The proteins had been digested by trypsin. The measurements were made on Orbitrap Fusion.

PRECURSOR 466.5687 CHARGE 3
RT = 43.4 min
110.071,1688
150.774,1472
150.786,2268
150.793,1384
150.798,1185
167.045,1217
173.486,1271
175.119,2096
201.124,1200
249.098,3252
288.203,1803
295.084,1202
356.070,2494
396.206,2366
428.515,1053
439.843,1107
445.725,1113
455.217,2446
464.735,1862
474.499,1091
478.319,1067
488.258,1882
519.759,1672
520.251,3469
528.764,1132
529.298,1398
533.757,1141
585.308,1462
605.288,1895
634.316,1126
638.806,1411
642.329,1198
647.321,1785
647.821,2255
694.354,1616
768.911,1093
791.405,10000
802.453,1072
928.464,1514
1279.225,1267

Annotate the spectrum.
{"175.12": "y1", "288.20": "y2", "694.35": "y5", "791.41": "y6", "396.21": "y6^2", "928.46": "y7", "464.74": "y7^2", "528.76": "y8^2", "585.31": "y9^2", "642.33": "y10^2", "519.76": "y8-H2O^2", "520.25": "y8-NH3^2", "110.07": "Imm-H"}

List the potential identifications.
{"NNLQHPNEYIR": "secure, 99%"}

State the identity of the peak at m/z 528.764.
Ion y8^2 is the peak at m/z 528.764: the last 8 residues (QHPNEYIR), charge 2+.

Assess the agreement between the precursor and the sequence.
The m/z calculates to 466.5689, so the error is -0.4 ppm.

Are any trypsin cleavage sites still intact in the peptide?
Missed cleavages: none.